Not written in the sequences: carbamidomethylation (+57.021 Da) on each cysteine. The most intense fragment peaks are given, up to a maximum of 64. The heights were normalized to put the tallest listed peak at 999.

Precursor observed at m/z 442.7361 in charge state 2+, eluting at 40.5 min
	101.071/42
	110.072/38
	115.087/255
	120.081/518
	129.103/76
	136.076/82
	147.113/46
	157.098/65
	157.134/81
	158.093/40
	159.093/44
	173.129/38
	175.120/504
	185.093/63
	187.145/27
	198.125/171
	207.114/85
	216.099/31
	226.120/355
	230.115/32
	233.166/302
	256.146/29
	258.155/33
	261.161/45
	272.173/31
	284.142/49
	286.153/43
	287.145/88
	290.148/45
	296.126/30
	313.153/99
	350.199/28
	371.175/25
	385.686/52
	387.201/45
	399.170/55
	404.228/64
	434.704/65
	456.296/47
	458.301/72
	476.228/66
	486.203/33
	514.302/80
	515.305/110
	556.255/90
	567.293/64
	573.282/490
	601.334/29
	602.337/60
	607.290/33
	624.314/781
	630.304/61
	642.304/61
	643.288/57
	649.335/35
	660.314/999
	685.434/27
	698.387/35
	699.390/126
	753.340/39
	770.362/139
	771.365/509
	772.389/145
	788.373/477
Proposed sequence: LFGYTQR (99%)
PTMs: none
Formula: C41H61N11O11
Monoisotopic mass: 883.4552 Da
Precursor mass error: +2.8 ppm
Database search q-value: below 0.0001
Protein's organism: Zalophus californianus
Fragment matches:
175.120	y1
404.228	y3
567.293	y4
624.314	y5
261.161	b2
158.093	y1-NH3
286.153	y2-NH3
387.201	y3-NH3
607.290	y5-NH3
233.166	a2
101.071	imm Q
120.081	imm F
136.076	imm Y

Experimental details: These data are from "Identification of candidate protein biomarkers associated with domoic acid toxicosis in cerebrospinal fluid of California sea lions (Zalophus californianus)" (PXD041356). The sample material stems from Zalophus californianus. The sample: material: cerebrospinal fluid; setting: stranded animals in rehabilitation, collected post-mortem. The proteins had been digested by trypsin. Note that the instrument was Orbitrap Fusion Lumos.